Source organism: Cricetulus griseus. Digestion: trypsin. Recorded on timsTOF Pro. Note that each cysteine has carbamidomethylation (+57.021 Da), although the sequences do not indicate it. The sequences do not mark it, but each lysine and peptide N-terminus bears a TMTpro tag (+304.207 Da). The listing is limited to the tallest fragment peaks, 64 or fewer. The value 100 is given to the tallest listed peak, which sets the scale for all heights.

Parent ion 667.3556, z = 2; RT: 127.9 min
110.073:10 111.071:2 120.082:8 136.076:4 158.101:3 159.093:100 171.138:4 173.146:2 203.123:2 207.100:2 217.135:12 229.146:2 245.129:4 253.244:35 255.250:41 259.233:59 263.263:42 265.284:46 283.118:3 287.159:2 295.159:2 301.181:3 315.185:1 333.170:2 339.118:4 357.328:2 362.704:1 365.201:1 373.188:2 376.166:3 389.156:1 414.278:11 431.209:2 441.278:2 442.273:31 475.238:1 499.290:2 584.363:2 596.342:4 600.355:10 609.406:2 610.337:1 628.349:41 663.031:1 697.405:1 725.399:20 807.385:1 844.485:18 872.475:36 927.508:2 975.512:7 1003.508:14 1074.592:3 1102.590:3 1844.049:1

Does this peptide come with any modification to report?
No modification to report.

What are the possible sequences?
  HWPFMVVN, 95%

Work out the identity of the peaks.
110.073: imm(H) | 120.082: imm(F) | 159.093: imm(W) | 217.135: int(PF-CO) | 245.129: int(PF) | 376.166: int(PFM) | 414.278: a1 | 431.209: int(WPF) | 442.273: b1 | 475.238: int(PFMV) | 600.355: a2 | 610.337: b2-H2O | 628.349: b2 | 697.405: a3 | 725.399: b3 | 872.475: b4 | 975.512: a5 | 1003.508: b5 | 1102.590: b6